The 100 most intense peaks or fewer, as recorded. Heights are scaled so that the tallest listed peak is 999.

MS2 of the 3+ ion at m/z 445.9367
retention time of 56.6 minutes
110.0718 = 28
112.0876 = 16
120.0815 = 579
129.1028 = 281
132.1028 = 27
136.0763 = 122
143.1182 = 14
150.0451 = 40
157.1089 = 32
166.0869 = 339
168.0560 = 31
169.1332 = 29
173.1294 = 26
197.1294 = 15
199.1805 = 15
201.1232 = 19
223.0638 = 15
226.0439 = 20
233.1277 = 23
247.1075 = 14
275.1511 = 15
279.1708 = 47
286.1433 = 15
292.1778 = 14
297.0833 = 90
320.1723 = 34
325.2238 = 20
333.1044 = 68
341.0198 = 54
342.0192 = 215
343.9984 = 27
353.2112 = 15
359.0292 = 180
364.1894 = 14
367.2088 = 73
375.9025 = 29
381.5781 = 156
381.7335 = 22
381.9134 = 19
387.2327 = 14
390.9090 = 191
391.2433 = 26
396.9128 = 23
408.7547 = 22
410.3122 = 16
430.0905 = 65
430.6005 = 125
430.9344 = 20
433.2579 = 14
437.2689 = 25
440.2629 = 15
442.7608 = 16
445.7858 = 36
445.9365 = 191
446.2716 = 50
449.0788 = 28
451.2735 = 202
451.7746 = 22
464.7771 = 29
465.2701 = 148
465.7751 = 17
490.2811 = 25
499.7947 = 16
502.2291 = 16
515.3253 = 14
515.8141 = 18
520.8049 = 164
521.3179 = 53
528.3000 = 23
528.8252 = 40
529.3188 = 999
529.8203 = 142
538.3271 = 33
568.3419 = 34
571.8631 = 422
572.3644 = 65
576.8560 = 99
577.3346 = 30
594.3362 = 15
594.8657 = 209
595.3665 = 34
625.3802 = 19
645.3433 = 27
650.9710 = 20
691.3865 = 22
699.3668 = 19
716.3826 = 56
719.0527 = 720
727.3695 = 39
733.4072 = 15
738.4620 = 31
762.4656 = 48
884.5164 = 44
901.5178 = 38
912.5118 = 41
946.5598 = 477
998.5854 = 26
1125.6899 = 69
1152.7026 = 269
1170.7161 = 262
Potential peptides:
  RYLGSRPVKLF (0.99)
PTMs: none
Chemical formula: C63H102N18O14
Error: +4.5 ppm
Share of listed intensity explained: 43%
Cleavages seen: 7 of 10
Source protein: Splicing factor 3B subunit 3 (SF3B3, Q15393)
Measured neutral mass: 1334.788 Da
Order taken from the database: R1-Y2, S5-R6, P7-V8
What each peak is: 166.0869 is y1, 279.1708 is y2, 320.1723 is b2, 433.2579 is b3, 490.2811 is b4, 733.4072 is b6, 367.2088 is b6^2, 465.2701 is b8^2, 529.3188 is b9^2, 1170.7161 is b10, 716.3826 is b6-17, 912.5118 is b8-17, 520.8049 is b9-17^2, 1152.7026 is b10-18, 576.8560 is b10-18^2, 292.1778 is a2, 440.2629 is prec-17^3, 445.9365 is prec^3, 169.1332 is internal PV-28, 197.1294 is internal PV, 325.2238 is internal PVK, 112.0876 is imm(R-17), 120.0815 is imm(F), 136.0763 is imm(Y), 446.2716 is prec^3 M+1, 465.7751 is b8^2 M+1, 529.8203 is b9^2 M+1

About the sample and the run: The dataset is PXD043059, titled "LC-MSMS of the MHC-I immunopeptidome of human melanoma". The specimen is from Homo sapiens. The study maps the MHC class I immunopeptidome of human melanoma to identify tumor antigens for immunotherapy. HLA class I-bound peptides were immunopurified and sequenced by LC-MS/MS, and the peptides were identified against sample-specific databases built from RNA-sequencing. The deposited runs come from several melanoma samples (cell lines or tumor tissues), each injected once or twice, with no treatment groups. Sample conditions: extract: MHC class I immunoprecipitated peptides. Enzyme: none (no digestion step). Mass spectrometer used: orbitrap.